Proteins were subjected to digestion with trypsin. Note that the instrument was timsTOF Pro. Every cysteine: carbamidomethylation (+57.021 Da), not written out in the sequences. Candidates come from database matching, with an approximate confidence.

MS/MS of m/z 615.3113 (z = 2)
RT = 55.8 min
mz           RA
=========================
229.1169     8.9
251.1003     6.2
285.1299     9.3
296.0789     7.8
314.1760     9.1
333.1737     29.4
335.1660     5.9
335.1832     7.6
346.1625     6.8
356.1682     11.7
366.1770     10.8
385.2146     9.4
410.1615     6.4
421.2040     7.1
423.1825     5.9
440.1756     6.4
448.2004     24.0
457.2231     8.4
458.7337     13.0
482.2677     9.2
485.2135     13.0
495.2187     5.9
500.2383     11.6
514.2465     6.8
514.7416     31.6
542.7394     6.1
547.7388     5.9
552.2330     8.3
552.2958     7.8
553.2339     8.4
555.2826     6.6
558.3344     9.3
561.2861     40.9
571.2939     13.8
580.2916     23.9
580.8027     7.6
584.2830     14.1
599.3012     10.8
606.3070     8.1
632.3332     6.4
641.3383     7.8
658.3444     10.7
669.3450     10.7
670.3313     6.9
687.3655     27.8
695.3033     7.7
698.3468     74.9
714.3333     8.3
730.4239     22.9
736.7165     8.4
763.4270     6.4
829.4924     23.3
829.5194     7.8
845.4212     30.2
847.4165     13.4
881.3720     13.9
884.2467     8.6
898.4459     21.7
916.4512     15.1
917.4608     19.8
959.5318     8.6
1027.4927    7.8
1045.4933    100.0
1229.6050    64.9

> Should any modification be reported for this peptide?
No reportable modification.

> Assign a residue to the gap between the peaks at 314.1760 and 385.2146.
It works out to 71.0386, which fits alanine (A) (residue mass 71.0371).

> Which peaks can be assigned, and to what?
y3 at 333.1737, y4 at 448.2004, y5 at 561.2861, y6 at 698.3468, y7 at 845.4212, y8 at 916.4512, y8^2 at 458.7337, y9 at 1045.4933, b3 at 314.1760, b4 at 385.2146, b6 at 669.3450, b6^2 at 335.1660, y8-H2O at 898.4459, y9-H2O at 1027.4927, y9-H2O^2 at 514.2465, y9-NH3^2 at 514.7416, a6 at 641.3383, parent-H2O^2 at 606.3070, int. LD at 229.1169, int. HLD at 366.1770, int. EAFH at 485.2135

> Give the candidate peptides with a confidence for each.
{"ALEAFHLDGEK": 0.99}

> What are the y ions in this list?
y3, y4, y5, y6, y7, y8 and y9.